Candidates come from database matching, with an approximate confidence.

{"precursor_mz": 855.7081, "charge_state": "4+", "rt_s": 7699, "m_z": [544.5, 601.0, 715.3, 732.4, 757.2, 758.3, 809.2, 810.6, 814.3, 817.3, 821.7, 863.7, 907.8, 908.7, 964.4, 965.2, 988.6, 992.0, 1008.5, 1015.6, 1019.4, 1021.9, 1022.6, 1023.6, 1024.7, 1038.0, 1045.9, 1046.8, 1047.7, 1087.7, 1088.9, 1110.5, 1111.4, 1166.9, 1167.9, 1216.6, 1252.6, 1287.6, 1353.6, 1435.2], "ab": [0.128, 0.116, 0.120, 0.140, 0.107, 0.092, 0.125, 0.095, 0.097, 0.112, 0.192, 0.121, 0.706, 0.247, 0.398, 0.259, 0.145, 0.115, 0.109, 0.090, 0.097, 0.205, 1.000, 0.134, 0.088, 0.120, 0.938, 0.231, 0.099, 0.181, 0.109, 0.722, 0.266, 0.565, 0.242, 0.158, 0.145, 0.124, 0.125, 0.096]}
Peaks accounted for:
732.4  y6
907.8  y17 2+
964.4  y18 2+
1110.5  y20 2+
1166.9  y21 2+
1216.6  y22 2+
1353.6  y25 2+
1435.2  y26 2+
1022.6  y28 3+
715.3  b8
988.6  b11
1087.7  b12
544.5  b12 2+
1045.9  y19 2+ or y29 3+
1252.6  y23 2+ or b25 2+
1287.6  y12 or y24 2+
1088.9  b12 M+1
Putative IDs: {"VGAGAPVYMAAVLEYLTAEILELAGNAARDN[Deamidated]KK": 0.10, "VGAGAPVYMAAVLEYLTAEILELAGN[Deamidated]AARDNKK": 0.10, "VGAGAPVYMAAVLEYLTAEILELAGNAAR[Deamidated]DNKK": 0.10}
Neutral mass: 3418.803 Da

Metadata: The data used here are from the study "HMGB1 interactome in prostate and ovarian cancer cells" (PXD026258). Sample origin: Homo sapiens. Sample details: material: cancer cells. For digestion, trypsin was used. Which instrument and fragmentation? LTQ Orbitrap Velos and CID. Fragment masses are of low resolution, good to about 0.5 m/z.